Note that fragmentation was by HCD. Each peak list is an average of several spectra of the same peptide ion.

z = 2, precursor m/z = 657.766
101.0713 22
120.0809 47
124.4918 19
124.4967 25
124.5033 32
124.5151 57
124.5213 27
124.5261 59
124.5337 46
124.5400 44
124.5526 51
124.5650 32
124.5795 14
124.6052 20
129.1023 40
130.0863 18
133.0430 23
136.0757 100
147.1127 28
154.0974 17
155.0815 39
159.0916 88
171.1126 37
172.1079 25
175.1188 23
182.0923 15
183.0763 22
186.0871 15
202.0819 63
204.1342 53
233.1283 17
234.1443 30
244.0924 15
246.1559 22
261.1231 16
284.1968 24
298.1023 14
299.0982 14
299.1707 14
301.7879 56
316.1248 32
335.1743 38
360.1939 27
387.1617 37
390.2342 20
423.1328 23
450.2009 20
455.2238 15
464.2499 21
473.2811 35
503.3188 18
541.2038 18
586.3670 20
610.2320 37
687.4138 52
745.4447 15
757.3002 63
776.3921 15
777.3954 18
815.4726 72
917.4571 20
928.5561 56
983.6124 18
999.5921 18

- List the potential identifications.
  1. QADGWFC[Carbamidomethyl]DMGK (almost certain)

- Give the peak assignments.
  101.07 → a1
120.08 → imm(F)
129.10 → y1-H2O
130.09 → y1-NH3
133.04 → imm(C(cam))
147.11 → y1
159.09 → imm(W)
172.11 → a2
182.09 → b2-H2O
183.08 → b2-NH3
204.13 → y2
244.09 → internal ADG
298.10 → b3-NH3
335.17 → y3
423.13 → internal FC[Carbamidomethyl]D
450.20 → y4
541.20 → b5-NH3
610.23 → y5
757.30 → y6

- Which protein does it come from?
  Protein MalY (malY, P23256), residues 143 to 153.

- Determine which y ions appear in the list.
  y1, y2, y3, y4, y5 and y6.